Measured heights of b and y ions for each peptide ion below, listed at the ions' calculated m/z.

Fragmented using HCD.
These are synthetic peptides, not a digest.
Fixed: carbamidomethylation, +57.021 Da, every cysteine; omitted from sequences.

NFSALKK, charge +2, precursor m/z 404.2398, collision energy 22
(147.113, 8) y1,
(262.119, 30) b2,
(275.208, 4) y2,
(347.218, 20) y6 2+,
(349.151, 3) b3,
(388.292, 4) y3,
(420.188, 2) b4,
(459.329, 12) y4,
(533.272, 3) b5,
(546.361, 100) y5,
(693.429, 18) y6

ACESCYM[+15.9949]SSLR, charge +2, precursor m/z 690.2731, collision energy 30
(175.119, 14) y1,
(232.075, 79) b2,
(288.203, 6) y2,
(361.118, 23) b3,
(375.235, 10) y3,
(448.150, 6) b4,
(462.267, 31) y4,
(466.702, 4) y7 2+,
(510.218, 1) y8 2+,
(609.302, 26) y5,
(654.755, 17) y10 2+,
(772.366, 39) y6,
(932.396, 40) y7,
(1019.428, 100) y8,
(1148.471, 87) y9

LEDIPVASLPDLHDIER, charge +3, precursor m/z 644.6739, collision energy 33
(175.119, 8) y1,
(243.134, 31) b2,
(304.162, 2) y2,
(335.169, 3) y5 2+,
(358.161, 100) b3,
(391.711, 4) y6 2+,
(417.246, 8) y3,
(471.245, 5) b4,
(497.751, 21) y8 2+,
(532.273, 6) y4,
(554.293, 5) y9 2+,
(568.298, 2) b5,
(597.809, 4) y10 2+,
(633.328, 20) y11 2+,
(669.331, 8) y5,
(682.862, 6) y12 2+,
(731.388, 44) y13 2+,
(782.416, 13) y6,
(787.930, 2) y14 2+,
(845.444, 2) y15 2+,
(897.442, 4) y7,
(994.495, 88) y8,
(1107.579, 7) y9,
(1194.611, 12) y10,
(1265.648, 17) y11,
(1364.717, 2) y12

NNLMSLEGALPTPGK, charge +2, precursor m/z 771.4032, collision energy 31
(147.113, 7) y1,
(204.134, 8) y2,
(229.093, 100) b2,
(301.187, 99) y3,
(342.177, 85) b3,
(402.235, 5) y4,
(473.218, 5) b4,
(499.287, 73) y5,
(560.250, 3) b5,
(612.372, 20) y6,
(673.334, 1) b6,
(683.409, 5) y7,
(740.430, 34) y8,
(869.473, 30) y9,
(930.435, 4) b9,
(982.557, 17) y10,
(1069.589, 56) y11,
(1200.629, 37) y12,
(1313.713, 8) y13